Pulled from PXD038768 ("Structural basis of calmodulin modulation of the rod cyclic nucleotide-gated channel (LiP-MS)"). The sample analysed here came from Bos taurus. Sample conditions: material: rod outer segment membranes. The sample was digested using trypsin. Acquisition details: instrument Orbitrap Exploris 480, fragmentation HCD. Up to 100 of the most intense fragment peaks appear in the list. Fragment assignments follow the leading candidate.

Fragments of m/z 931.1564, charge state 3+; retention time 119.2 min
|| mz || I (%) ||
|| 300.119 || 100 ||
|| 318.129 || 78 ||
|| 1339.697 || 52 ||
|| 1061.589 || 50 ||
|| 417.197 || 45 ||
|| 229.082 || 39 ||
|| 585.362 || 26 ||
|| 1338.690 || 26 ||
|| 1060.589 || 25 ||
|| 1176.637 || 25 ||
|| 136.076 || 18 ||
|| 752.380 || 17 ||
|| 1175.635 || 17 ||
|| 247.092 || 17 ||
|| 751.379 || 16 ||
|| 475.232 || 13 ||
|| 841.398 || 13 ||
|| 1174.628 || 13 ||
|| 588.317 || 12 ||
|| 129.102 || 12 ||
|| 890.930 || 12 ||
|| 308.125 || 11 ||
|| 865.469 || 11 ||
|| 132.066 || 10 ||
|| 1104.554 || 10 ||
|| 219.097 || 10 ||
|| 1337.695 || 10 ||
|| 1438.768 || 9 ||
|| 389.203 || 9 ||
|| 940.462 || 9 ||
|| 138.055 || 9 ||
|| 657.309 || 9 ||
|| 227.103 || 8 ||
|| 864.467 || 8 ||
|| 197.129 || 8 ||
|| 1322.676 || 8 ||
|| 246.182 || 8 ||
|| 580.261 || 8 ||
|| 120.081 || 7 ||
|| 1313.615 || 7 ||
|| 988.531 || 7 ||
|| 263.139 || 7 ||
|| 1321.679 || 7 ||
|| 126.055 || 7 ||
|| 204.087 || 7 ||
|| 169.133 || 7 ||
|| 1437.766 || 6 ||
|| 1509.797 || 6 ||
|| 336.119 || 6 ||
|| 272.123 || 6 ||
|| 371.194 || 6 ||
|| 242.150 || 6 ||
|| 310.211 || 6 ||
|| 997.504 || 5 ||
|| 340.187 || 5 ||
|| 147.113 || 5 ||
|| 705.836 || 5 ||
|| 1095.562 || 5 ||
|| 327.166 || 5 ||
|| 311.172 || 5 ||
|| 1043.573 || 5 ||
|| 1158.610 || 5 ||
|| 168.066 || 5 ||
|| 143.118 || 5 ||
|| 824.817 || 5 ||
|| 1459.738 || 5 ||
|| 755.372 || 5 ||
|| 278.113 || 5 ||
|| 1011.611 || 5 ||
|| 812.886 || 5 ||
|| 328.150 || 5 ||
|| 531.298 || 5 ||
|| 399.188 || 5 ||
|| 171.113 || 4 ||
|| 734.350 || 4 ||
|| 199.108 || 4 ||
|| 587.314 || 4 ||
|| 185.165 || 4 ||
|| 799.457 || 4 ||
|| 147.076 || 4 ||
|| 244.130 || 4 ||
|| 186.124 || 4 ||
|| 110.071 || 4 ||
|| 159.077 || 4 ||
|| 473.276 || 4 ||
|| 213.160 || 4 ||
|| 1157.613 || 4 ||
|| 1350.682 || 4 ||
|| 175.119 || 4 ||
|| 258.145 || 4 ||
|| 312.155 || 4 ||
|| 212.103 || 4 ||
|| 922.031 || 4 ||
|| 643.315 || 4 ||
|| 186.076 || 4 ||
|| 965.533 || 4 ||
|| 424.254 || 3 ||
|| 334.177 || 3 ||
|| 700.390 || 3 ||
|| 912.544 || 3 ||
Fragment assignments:
ion	m/z
y1	147.11
y2	246.18
y5	585.36
y6	700.39
y7	799.46
y8	912.54
y9	1011.61
b2	336.12
b10	1313.62
b10 2+	657.31
b11 2+	705.84
b12 2+	755.37
b13 2+	812.89
b14 2+	841.40
b15 2+	890.93
b16 2+	940.46
y1-H2O	129.10
a2	308.13
immonium H	110.07
immonium Y	136.08
Possible sequences: {"D[Carbamidomethyl]YIDHVERVEPVDGVVLVDPELVK": "outside chance", "DYIDH[Carbamidomethyl]VERVEPVDGVVLVDPELVK": "outside chance"}
The fragments leave the site open.
Neutral mass: 2790.447 Da